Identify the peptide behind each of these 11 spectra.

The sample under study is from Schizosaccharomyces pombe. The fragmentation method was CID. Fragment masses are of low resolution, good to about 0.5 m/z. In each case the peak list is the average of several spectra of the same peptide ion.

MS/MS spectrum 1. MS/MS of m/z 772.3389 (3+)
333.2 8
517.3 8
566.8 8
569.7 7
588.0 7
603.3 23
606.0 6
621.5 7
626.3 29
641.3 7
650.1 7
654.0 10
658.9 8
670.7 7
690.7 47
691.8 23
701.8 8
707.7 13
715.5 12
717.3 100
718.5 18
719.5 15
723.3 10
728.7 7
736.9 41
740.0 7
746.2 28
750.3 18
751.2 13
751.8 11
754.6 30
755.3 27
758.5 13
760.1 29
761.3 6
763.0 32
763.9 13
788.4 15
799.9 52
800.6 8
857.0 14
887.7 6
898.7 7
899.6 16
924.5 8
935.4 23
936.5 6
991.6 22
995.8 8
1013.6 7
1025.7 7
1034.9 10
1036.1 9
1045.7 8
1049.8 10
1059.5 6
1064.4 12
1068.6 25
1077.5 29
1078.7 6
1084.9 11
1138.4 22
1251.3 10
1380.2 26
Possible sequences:
- AQAM[Oxidation]VDDDEFLEFANPEETK (fairly high)
Modified residues: oxidation on M4; Chemical formula: C99H147N23O39S; Monoisotopic mass: 2313.9947 Da; Protein's organism: Schizosaccharomyces pombe
Peaks accounted for: b5+ at 517.3 | b10++ at 569.7 | y5+ at 603.3 | b11++ at 626.3 | y11-H2O++ at 654.0 | b12++ at 690.7 | y6+ at 717.3 | b13-H2O++ at 755.3 | y7+ at 788.4 | b14++ at 799.9 | b15++ at 857.0 | y8+ at 935.4 | y8+ isotope at 936.5 | b18++ at 1034.9 | y9+ at 1064.4 | b19++ at 1084.9 | b10+ at 1138.4

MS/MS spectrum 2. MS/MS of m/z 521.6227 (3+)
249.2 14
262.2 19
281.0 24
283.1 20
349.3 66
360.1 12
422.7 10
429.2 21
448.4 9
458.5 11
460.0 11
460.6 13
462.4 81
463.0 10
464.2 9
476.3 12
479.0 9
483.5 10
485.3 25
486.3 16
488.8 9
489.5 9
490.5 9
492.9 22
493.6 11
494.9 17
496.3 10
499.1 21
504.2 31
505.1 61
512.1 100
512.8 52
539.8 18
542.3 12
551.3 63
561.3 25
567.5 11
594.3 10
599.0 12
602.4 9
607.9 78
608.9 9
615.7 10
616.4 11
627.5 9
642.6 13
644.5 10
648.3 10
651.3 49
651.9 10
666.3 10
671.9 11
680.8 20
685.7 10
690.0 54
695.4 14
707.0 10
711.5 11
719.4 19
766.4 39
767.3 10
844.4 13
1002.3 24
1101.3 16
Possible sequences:
- AISGGVYPVSAVLSSR (high)
Modified residues: none; Chemical formula: C69H115N19O22; Monoisotopic mass: 1561.8464 Da; Protein's organism: Schizosaccharomyces pombe
Peaks accounted for: y2+ at 262.2 | y3+ at 349.3 | b9++ at 422.7 | y9++ at 458.5 | y4+ at 462.4 | b6+ at 485.3 | y10++ at 539.8 | b12++ at 551.3 | y5+ at 561.3 | b13-H2O++ at 599.0 | b13++ at 607.9 | b14-H2O++ at 642.6 | b7+ at 648.3 | b14++ at 651.3 | y14++ at 690.0 | y7+ at 719.4 | b9+ at 844.4

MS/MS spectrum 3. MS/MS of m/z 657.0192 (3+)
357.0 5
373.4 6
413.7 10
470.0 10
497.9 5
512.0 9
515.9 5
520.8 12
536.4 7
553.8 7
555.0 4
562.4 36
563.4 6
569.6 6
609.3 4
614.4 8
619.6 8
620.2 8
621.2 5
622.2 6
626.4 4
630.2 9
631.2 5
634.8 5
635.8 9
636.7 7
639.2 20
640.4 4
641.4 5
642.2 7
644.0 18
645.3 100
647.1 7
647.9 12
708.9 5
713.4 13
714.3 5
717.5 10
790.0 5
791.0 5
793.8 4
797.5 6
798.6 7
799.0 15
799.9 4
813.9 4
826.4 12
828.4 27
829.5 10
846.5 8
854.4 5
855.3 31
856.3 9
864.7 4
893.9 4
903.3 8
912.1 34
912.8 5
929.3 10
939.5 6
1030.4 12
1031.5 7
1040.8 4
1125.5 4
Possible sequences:
- HSNFQVLLTTYEYIIK (high)
Modified residues: none; Chemical formula: C93H141N21O26; Monoisotopic mass: 1968.0357 Da; Protein's organism: Schizosaccharomyces pombe
Peaks accounted for: y3+ at 373.4 | b7++ at 413.7 | b8++ at 470.0 | b9-H2O++ at 512.0 | y8++ at 515.9 | b9++ at 520.8 | y4+ at 536.4 | b10-H2O++ at 562.4 | b5+ at 614.4 | b11-H2O++ at 644.0 | b6+ at 713.4 | b6+ isotope at 714.3 | b12++ at 717.5 | b13++ at 799.0 | b7+ at 826.4 | y6+ at 828.4 | y6+ isotope at 829.5 | b14++ at 855.3 | b15++ at 912.1 | y7+ at 929.3 | b8+ at 939.5 | y8+ at 1030.4 | y8+ isotope at 1031.5

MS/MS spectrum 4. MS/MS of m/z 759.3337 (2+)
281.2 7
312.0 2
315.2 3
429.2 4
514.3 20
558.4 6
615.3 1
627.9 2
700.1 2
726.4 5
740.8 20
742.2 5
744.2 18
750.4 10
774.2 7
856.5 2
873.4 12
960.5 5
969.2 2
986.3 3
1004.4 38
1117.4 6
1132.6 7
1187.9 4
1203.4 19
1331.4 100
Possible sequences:
- EEAAITEESGDAQPA (high)
Modified residues: none; Chemical formula: C61H96N16O29; Monoisotopic mass: 1516.6529 Da; Protein's organism: Schizosaccharomyces pombe
Peaks accounted for: b3-H2O+ at 312.0 | y3+ at 315.2 | b5+ at 514.3 | y6+ at 558.4 | b6+ at 615.3 | b7-H2O+ at 726.4 | b7+ at 744.2 | precursor-H2O++ at 750.4 | y8+ at 774.2 | b8+ at 873.4 | b9+ at 960.5 | y10-H2O+ at 986.3 | y10+ at 1004.4 | y11+ at 1117.4 | b11+ at 1132.6 | b12+ at 1203.4 | b13+ at 1331.4

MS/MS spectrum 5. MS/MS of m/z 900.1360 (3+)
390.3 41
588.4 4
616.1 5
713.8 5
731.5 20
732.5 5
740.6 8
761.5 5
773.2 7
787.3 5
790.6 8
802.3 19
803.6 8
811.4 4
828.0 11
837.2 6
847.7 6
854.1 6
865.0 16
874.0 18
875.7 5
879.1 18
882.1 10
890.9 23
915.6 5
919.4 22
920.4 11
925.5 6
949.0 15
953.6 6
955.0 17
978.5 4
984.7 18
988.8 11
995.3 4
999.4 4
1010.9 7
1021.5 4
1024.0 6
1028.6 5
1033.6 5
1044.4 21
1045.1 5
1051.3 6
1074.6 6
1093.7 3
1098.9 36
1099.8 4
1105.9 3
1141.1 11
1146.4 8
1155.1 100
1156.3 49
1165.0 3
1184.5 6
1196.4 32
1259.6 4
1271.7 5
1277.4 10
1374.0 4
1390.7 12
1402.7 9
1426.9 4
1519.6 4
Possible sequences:
- ATDQFNLEPNLALNIEIADLINEK (fairly high)
Modified residues: none; Chemical formula: C119H192N30O41; Monoisotopic mass: 2697.3861 Da; Protein's organism: Schizosaccharomyces pombe
Peaks accounted for: y3+ at 390.3 | y6+ at 731.5 | y6+ isotope at 732.5 | b7+ at 790.6 | y7+ at 802.3 | b15++ at 828.0 | y16++ at 890.9 | y8+ at 915.6 | b8+ at 919.4 | b8+ isotope at 920.4 | b17++ at 949.0 | y17++ at 955.0 | b18++ at 984.7 | b9-NH3+ at 999.4 | y9+ at 1044.4 | b20++ at 1098.9 | b21++ at 1155.1 | y11+ at 1271.7

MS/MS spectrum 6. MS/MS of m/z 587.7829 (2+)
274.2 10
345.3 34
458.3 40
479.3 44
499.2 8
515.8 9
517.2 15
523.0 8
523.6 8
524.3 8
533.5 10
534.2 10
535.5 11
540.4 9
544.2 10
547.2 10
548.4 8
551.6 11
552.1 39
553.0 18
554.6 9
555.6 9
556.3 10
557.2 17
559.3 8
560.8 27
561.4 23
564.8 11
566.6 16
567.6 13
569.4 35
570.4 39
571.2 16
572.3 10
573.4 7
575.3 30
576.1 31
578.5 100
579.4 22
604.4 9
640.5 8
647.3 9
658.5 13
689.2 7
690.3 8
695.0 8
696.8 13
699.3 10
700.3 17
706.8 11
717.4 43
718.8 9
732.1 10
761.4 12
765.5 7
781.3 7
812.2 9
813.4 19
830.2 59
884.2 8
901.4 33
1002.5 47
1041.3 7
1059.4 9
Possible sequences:
- ANEDSSLLATGP (high)
Modified residues: none; Chemical formula: C48H79N13O21; Monoisotopic mass: 1173.5513 Da; Protein's organism: Schizosaccharomyces pombe
Peaks accounted for: y3+ at 274.2 | y4+ at 345.3 | y5+ at 458.3 | b5-H2O+ at 499.2 | b5+ at 517.2 | precursor-H2O++ at 578.5 | b6+ at 604.4 | y7+ at 658.5 | a7+ at 689.2 | b7-H2O+ at 699.3 | b7-NH3+ at 700.3 | b7+ at 717.4 | b8-NH3+ at 813.4 | b8+ at 830.2 | b9+ at 901.4 | b10+ at 1002.5 | b11+ at 1059.4

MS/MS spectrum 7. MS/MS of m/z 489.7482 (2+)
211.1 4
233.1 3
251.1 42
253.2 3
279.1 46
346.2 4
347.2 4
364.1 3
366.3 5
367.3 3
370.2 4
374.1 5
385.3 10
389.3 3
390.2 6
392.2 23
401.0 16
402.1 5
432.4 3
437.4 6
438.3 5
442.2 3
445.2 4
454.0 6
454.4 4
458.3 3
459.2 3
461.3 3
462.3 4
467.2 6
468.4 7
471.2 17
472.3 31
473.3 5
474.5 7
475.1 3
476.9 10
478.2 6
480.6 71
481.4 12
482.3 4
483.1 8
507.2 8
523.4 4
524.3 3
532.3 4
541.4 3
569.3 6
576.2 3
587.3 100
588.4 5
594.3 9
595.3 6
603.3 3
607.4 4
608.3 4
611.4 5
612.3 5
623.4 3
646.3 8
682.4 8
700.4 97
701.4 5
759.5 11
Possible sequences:
- DYIDSPLR (high)
Modified residues: none; Chemical formula: C43H67N11O15; Monoisotopic mass: 977.4818 Da; Protein's organism: Schizosaccharomyces pombe
Peaks accounted for: a2+ at 251.1 | b2+ at 279.1 | a3+ at 364.1 | b3-H2O+ at 374.1 | y3+ at 385.3 | b3+ at 392.2 | y4+ at 472.3 | y4+ isotope at 473.3 | precursor-H2O++ at 480.6 | b4+ at 507.2 | y5-H2O+ at 569.3 | b5-H2O+ at 576.2 | y5+ at 587.3 | y5+ isotope at 588.4 | b5+ at 594.3 | y6-H2O+ at 682.4 | y6+ at 700.4 | y6+ isotope at 701.4

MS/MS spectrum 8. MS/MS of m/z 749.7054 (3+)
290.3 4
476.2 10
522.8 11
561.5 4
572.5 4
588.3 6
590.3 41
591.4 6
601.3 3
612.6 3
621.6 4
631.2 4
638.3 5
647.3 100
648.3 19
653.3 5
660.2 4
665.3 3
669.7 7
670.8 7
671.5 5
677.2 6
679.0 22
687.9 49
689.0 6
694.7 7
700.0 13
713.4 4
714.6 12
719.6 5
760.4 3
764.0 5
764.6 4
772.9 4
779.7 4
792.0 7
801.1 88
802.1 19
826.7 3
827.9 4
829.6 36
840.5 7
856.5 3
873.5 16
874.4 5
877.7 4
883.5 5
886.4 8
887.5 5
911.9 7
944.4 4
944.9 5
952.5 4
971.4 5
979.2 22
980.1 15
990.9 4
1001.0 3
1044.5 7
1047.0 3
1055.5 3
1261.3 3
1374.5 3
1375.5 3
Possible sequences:
- HPDYFTALVMQAIIGNWDR (high)
Modified residues: none; Chemical formula: C103H151N27O28S; Monoisotopic mass: 2246.0943 Da; Protein's organism: Schizosaccharomyces pombe
Peaks accounted for: y2+ at 290.3 | y3+ at 476.2 | b9++ at 522.8 | b10++ at 588.3 | y4+ at 590.3 | y4+ isotope at 591.4 | y5+ at 647.3 | y5+ isotope at 648.3 | b5+ at 660.2 | b12-H2O++ at 679.0 | b12++ at 687.9 | y6+ at 760.4 | b14++ at 801.1 | b15++ at 829.6 | y7+ at 873.5 | y7+ isotope at 874.4 | b16++ at 886.4 | b17++ at 979.2 | b9+ at 1044.5

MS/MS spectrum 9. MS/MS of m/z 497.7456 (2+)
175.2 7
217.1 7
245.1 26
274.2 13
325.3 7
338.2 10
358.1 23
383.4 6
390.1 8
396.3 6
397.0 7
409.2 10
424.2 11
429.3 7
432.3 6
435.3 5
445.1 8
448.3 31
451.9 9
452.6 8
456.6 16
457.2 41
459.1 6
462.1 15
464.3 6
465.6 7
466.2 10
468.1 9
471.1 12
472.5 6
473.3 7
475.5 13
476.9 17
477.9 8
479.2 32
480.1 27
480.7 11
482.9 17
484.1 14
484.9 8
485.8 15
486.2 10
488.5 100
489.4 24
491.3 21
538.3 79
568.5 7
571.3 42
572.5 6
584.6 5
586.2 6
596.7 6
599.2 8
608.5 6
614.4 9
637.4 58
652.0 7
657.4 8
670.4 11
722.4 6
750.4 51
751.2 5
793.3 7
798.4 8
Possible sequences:
- DELVEAYR (high)
Modified residues: none; Chemical formula: C43H67N11O16; Monoisotopic mass: 993.4767 Da; Protein's organism: Schizosaccharomyces pombe
Peaks accounted for: y1+ at 175.2 | a2+ at 217.1 | b2+ at 245.1 | y2+ at 338.2 | b3+ at 358.1 | y3+ at 409.2 | b4+ at 457.2 | precursor-H2O++ at 488.5 | y4+ at 538.3 | b5+ at 586.2 | y5+ at 637.4 | b6+ at 657.4 | y6+ at 750.4

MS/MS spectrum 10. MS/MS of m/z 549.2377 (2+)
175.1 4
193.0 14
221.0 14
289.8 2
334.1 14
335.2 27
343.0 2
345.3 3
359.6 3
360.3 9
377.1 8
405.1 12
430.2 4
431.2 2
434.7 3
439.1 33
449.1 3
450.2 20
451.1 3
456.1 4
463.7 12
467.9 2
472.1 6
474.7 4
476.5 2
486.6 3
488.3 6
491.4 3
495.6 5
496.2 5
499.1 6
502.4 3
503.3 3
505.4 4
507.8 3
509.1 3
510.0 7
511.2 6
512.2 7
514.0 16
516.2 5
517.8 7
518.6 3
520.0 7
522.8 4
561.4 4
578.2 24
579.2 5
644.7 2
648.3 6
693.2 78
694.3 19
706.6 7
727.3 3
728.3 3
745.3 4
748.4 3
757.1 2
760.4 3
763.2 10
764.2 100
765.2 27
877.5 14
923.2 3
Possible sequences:
- GYLADQDC[Carbamidomethyl]R (high)
Modified residues: carbamidomethylation on C8; Chemical formula: C44H68N14O17S; Monoisotopic mass: 1096.4608 Da; Protein's organism: Schizosaccharomyces pombe
Peaks accounted for: y1+ at 175.1 | a2+ at 193.0 | b2+ at 221.0 | b3+ at 334.1 | y2+ at 335.2 | a4+ at 377.1 | b4+ at 405.1 | y7++ at 439.1 | y3+ at 450.2 | y3+ isotope at 451.1 | y4+ at 578.2 | y4+ isotope at 579.2 | b6+ at 648.3 | y5+ at 693.2 | y5+ isotope at 694.3 | b7-H2O+ at 745.3 | b7+ at 763.2 | y6+ at 764.2 | y6+ isotope at 765.2 | y7+ at 877.5 | b8+ at 923.2

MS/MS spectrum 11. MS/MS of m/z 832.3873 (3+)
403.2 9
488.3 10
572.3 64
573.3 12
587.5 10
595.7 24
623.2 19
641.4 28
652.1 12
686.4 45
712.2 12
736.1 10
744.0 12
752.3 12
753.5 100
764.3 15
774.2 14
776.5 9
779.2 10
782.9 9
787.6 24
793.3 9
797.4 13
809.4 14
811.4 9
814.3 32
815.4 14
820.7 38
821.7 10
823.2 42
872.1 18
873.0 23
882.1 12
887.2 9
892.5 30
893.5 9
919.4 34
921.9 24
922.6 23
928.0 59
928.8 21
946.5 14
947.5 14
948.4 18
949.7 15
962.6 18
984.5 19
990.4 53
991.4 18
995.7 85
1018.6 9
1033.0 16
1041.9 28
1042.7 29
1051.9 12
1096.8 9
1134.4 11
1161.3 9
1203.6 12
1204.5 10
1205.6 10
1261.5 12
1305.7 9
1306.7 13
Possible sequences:
- EVAIDIADYPFANQDFNPDANR (high)
Modified residues: none; Chemical formula: C110H159N29O38; Monoisotopic mass: 2494.1401 Da; Protein's organism: Schizosaccharomyces pombe
Peaks accounted for: y5+ at 572.3 | y5+ isotope at 573.3 | b6+ at 641.4 | y6+ at 686.4 | y13++ at 753.5 | b8-H2O+ at 809.4 | b15-H2O++ at 823.2 | y15++ at 892.5 | y16++ at 928.0 | y8+ at 948.4 | b17++ or a9+ at 962.6 | y17++ at 984.5 | b9+ at 990.4 | b9+ isotope at 991.4 | y18++ at 1041.9 | y20++ at 1134.4 | b21++ at 1161.3 | y11+ at 1261.5 | b12+ at 1305.7